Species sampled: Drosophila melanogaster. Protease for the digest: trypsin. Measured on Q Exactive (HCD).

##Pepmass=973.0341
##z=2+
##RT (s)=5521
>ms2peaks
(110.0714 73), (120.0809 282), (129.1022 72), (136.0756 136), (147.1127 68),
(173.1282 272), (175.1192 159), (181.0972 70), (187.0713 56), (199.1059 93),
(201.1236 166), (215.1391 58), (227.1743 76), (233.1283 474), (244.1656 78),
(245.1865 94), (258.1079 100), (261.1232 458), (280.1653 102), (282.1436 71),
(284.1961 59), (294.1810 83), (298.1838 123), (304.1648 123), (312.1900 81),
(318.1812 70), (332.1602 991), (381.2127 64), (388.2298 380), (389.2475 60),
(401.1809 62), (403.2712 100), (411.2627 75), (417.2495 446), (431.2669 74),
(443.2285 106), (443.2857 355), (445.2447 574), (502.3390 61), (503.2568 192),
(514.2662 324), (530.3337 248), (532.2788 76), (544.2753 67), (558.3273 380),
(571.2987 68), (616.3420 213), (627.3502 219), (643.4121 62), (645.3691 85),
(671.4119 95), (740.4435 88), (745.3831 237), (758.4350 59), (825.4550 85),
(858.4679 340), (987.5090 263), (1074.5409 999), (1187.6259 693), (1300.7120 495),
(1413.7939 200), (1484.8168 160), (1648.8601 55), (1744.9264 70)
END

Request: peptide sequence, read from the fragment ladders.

Precursor m/z 973.0341, charge 2+, neutral mass 1944.054 Da.

y ions in order from the C-terminus, measured from water plus a proton (19.018):
y1 175.1192: +156.1014 = R
y3 388.2298: +213.1106 = a gap that could be G + R, or N + V
y4 503.2568: +115.0270 = D
y5 616.3420: +113.0852 = L/I
y6 745.3831: +129.0411 = E
y7 858.4679: +113.0848 = L/I
y8 987.5090: +129.0411 = E
y9 1074.5409: +87.0319 = S
y10 1187.6259: +113.0850 = L/I
y11 1300.7120: +113.0861 = L/I
y12 1413.7939: +113.0819 = L/I
y13 1484.8168: +71.0229 = A
Subtract the last y ion from the whole peptide (MH+): 460.24 = residues not identified by this step

Starting from a proton (1.007), the b series reads from the N-terminus:
b2 201.1236: +200.1163 = a gap that could be L/I + S, or T + V
b(n) 532.2788: +331.1552 = residues not identified by this step

Between the cleavages of b 201.1236 and y 1484.8168, by the precursor mass: 260.13 = a gap that could be L/I + M(+15.99), or P + Y

Partial sequence: [200.1163][260.13]ALLLSELELD[213.1106]R. Each L may be isoleucine.

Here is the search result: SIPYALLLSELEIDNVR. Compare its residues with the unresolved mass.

SI weighs 200.116, for the gap of 200.1163.
PY weighs 260.116, for the gap of 260.13.
NV weighs 213.111, for the gap of 213.1106.
The whole peptide comes to 1944.057 Da, against 1944.054 measured.

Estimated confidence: very strong, 99%
Peak identities: 1074.5409 y9+, 332.1602 PYA internal, 1187.6259 y10+, 445.2447 IPYA internal, 1300.7120 y11+, 233.1283 PY-CO internal, 261.1232 PY internal, 388.2298 y3+, 558.3273 PYALL internal, 858.4679 y7+, 514.2662 b5-H2O+, 173.1282 a2+, 987.5090 y8+, 745.3831 y6+, 627.3502 b6-H2O+, 616.3420 y5+, 1413.7939 y12+, 503.2568 y4+, 201.1236 b2+, 1484.8168 y13+, 175.1192 y1+, 136.0756 imm(Y), 443.2285 b4-H2O+, 280.1653 b3-H2O+, 671.4119 PYALLL internal, 227.1743 LL internal, 532.2788 b5+